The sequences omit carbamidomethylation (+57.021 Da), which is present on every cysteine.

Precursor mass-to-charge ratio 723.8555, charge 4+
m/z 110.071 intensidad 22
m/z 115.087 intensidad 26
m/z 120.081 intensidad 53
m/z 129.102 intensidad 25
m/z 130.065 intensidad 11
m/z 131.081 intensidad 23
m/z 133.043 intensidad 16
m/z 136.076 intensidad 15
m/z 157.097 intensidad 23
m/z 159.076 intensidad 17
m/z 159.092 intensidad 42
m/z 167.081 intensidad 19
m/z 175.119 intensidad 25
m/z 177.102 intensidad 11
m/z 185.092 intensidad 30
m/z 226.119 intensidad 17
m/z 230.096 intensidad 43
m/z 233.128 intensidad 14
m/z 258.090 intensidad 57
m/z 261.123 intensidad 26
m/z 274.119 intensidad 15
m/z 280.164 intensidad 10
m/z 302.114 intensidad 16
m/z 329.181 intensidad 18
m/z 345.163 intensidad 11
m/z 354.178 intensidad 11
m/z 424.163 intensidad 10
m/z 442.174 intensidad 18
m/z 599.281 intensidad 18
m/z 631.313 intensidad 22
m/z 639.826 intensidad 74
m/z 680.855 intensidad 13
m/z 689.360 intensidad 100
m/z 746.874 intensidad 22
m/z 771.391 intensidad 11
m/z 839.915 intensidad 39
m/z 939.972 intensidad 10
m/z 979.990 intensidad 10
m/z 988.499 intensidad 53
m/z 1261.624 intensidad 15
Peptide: SALGFPSPCPSIWDVPQQHSSPRWR
Assignment confidence: 0.90
Modified residues: only the fixed ones | Molecular formula: C130H190N38O36S | Matched intensity: 83% | Bond coverage: 9 of 24
Assigned peaks: {"110.071": "imm H", "120.081": "imm F", "131.081": "a2", "133.043": "imm C(cam)", "157.097": "internal PS-CO", "159.076": "b2", "159.092": "imm W", "167.081": "internal PS-H2O", "175.119": "y1", "185.092": "internal PS", "226.119": "internal PQ", "230.096": "internal PC-CO", "258.090": "internal PC", "274.119": "internal WD-CO", "302.114": "internal WD", "329.181": "b4", "354.178": "internal PQQ", "442.174": "internal PSPC", "599.281": "internal PSIWD", "631.313": "y10-NH3++", "639.826": "y10++", "689.360": "y11++", "746.874": "y12++", "771.391": "y6-NH3", "839.915": "y13++", "939.972": "y15++", "979.990": "y16-NH3++", "988.499": "y16++", "1261.624": "y10-NH3"}

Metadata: The peptide ions were fragmented by HCD. Origin: chemical peptide synthesis.